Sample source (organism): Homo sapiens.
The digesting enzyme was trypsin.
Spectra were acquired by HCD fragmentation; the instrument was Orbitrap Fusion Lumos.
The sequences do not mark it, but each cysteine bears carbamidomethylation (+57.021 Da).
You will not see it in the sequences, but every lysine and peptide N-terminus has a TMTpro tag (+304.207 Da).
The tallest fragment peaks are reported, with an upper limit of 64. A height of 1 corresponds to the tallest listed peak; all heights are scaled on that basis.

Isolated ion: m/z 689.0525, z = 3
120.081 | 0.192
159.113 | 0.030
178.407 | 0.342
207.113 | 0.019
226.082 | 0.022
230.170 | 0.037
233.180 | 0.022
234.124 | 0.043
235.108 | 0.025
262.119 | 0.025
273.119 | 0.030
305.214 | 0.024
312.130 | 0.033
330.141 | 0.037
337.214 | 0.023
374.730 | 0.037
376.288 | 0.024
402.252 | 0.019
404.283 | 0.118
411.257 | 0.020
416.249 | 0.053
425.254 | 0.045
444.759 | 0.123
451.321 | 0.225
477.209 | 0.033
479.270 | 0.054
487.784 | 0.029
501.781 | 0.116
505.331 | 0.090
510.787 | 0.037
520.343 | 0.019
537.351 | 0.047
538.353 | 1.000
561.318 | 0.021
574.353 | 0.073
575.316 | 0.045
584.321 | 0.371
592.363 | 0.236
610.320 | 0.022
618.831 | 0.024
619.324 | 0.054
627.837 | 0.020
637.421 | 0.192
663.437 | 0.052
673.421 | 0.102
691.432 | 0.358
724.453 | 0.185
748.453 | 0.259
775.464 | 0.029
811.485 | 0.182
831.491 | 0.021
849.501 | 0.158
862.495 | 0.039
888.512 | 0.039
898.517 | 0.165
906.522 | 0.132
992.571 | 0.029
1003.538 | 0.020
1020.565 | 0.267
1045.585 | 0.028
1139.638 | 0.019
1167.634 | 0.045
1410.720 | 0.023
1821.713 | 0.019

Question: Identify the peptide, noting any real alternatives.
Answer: VTSVGTGNFSSSVSK (99%)

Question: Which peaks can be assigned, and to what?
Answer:
imm. F	120.08
FS-CO internal	207.11
NF-CO internal	234.12
FS internal	235.11
NF internal	262.12
TGN internal	273.12
intact tag	305.21
GTGN internal	330.14
a1	376.29
b1	404.28
y1	451.32
b2	505.33
y2-H2O	520.34
y2	538.35
b3-H2O	574.35
b3	592.36
y3	637.42
a4	663.44
b4-H2O	673.42
b4	691.43
y4	724.45
b5	748.45
y5	811.49
b6-H2O	831.49
b6	849.50
b7-H2O	888.51
y6	898.52
b7	906.52
a8	992.57
b8-NH3	1003.54
b8	1020.57
y7	1045.59
a9	1139.64
b9	1167.63
b12-H2O	1410.72

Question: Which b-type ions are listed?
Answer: b1, b2, b3, b4, b5, b6, b7, b8 and b9.

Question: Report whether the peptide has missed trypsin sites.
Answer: None were missed.

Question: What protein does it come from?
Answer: Ligand-dependent nuclear receptor-interacting factor 1 (LRIF1, Q5T3J3), residues 120 to 134.

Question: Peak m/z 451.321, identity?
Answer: The m/z 451.321 peak is y1, meaning the last residue (K), charge 1+.